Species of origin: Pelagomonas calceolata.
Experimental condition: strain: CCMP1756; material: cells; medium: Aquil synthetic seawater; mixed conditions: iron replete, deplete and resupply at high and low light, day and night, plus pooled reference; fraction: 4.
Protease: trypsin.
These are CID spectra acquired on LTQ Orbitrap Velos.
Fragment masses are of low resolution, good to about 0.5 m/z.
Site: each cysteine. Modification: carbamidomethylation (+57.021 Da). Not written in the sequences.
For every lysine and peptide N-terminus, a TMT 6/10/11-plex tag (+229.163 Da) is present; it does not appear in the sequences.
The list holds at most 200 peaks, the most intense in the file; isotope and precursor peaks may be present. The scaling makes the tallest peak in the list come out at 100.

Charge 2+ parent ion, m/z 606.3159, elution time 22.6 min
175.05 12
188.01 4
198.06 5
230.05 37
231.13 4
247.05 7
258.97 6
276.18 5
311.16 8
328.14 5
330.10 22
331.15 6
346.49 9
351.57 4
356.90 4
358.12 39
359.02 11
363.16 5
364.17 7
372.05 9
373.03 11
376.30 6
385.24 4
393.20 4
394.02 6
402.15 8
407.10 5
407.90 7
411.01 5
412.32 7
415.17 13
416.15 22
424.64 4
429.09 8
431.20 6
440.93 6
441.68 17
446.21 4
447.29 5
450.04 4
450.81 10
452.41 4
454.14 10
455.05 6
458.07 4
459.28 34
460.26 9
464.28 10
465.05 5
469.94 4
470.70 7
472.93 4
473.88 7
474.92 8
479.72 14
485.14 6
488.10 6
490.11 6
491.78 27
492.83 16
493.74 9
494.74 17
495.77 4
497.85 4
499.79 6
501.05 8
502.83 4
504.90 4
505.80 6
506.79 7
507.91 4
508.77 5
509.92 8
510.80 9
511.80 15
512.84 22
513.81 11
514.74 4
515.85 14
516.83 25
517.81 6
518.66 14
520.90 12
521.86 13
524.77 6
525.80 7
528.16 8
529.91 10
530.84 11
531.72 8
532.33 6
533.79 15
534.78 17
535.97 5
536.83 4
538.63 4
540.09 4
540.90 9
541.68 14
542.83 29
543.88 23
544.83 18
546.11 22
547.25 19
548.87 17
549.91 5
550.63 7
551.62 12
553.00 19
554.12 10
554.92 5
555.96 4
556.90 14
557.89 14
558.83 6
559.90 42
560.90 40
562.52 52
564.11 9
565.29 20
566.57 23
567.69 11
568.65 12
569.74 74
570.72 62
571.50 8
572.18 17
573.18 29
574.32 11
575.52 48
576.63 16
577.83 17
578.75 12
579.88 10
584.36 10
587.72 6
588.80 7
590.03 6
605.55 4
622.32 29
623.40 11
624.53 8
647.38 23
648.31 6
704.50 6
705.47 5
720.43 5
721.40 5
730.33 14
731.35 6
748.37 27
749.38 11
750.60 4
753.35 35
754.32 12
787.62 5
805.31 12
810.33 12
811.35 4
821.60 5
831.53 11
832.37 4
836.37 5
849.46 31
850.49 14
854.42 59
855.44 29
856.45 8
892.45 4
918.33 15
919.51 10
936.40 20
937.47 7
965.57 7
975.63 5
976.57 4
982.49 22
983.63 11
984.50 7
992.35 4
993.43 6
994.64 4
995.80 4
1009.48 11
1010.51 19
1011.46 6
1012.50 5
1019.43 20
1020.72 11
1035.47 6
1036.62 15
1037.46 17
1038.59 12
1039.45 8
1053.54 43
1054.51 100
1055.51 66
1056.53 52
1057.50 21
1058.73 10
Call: QTMGTTSTR
Reliability: 99%
Calculated mass: 1210.6179 Da
Bond coverage: 8 of 8
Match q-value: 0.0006
Stretches of unproven order: none
Identified fragments: {"175.05": "y1", "276.18": "y2", "358.12": "b1", "359.02": "b1 M+1", "363.16": "y3", "446.21": "y4-18", "459.28": "b2", "460.26": "b2 M+1", "464.28": "y4", "565.29": "y5", "622.32": "y6", "623.40": "y6 M+1", "647.38": "b4", "648.31": "b4 M+1", "730.33": "b5-18", "748.37": "b5", "749.38": "b5 M+1", "753.35": "y7", "754.32": "y7 M+1", "836.37": "y8-18", "849.46": "b6", "850.49": "b6 M+1", "854.42": "y8", "855.44": "y8 M+1", "936.40": "b7", "937.47": "b7 M+1", "1037.46": "b8", "1038.59": "b8 M+1"}